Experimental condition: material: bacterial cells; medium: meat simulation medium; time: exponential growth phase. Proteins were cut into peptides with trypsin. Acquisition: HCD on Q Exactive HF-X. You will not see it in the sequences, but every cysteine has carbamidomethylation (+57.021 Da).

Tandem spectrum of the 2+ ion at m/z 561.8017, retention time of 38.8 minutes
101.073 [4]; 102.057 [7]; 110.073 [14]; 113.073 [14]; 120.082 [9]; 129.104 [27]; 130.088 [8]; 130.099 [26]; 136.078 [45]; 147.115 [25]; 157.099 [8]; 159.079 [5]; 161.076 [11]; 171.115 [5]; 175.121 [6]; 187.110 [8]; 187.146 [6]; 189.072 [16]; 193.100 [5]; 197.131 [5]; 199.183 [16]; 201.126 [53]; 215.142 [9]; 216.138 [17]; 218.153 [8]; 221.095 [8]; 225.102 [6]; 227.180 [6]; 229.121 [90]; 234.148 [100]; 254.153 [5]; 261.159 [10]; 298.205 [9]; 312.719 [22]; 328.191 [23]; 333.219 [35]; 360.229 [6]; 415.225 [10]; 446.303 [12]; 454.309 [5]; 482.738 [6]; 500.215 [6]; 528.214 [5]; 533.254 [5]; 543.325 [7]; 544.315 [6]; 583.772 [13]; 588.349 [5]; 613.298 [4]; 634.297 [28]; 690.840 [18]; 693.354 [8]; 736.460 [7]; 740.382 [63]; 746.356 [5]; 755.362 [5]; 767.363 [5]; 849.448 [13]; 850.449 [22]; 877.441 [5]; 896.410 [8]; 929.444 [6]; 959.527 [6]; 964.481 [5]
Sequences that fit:
- YGNSLDIVNK (confidence 0.90)
Modifications: none
Calculated mass: 1121.5717 Da
Intensity explained: 15%
Source protein: Uncharacterized protein (CKN69_01120, A0A7Z8G5J6)
Ions assigned: y_1 at 147.12, y_2 at 261.16, y_3 at 360.23, y_9 at 959.53, b_2 at 221.10, y_1-H2O at 129.10, y_1-NH3 at 130.09, a_2 at 193.10, immonium Y at 136.08